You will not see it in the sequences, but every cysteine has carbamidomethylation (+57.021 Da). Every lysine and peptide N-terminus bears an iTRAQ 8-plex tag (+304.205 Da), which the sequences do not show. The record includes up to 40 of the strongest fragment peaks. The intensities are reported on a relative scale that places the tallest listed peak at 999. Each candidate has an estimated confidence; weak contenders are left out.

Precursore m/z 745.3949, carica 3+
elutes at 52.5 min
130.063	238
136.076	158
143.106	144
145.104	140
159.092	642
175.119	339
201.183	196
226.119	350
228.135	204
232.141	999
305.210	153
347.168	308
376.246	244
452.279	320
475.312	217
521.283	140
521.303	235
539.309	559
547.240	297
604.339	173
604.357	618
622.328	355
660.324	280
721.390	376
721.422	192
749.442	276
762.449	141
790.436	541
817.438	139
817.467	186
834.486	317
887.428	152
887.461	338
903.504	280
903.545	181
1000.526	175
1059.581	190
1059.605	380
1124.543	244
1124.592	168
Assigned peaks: 175.119 [y1], 376.246 [b1], 817.467 [b5], 305.210 [tag ion]
ID: ALQEAMEQLEQLELER
Probability correct: 60%
Other contenders: n/a

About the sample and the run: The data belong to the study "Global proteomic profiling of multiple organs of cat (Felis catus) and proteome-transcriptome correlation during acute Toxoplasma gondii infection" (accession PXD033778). Source organism: Felis catus. Experimental condition: time: 7 days post-infection. Peptides were generated by digestion with trypsin. Which instrument? TripleTOF 5600.